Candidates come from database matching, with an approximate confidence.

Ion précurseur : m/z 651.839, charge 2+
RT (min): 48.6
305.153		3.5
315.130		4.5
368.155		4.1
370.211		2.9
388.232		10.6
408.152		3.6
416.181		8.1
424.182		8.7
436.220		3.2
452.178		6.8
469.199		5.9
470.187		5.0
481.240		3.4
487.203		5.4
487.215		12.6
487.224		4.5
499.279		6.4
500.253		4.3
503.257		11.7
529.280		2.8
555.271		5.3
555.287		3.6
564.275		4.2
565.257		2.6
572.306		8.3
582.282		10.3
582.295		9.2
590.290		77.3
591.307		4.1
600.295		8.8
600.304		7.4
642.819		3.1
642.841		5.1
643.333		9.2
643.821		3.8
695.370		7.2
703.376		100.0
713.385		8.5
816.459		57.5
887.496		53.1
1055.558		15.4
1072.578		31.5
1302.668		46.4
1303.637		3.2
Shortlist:
* TEGQALLSDAAAR | firm
Molecular formula: C53H91N17O21
Calculated monoisotopic mass: 1301.6575 Da
Precursor neutral mass: 1301.663 Da
Annotation: 315.130: int(EGQ), 370.211: int(GQAL), 388.232: y4, 416.181: b4, 470.187: b5-NH3, 487.215: b5, 499.279: y10-H2O++, 503.257: y5, 572.306: a6, 590.290: y6, 600.295: b6, 695.370: b7-H2O, 703.376: y7, 713.385: b7, 816.459: y8, 887.496: y9, 1055.558: y11-NH3, 1072.578: y11, 1302.668: precursor

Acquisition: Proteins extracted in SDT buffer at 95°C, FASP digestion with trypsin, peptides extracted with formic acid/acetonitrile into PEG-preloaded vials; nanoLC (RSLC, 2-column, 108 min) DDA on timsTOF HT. Peptides were produced with trypsin as the protease. What were the spectra measured on? timsTOF HT.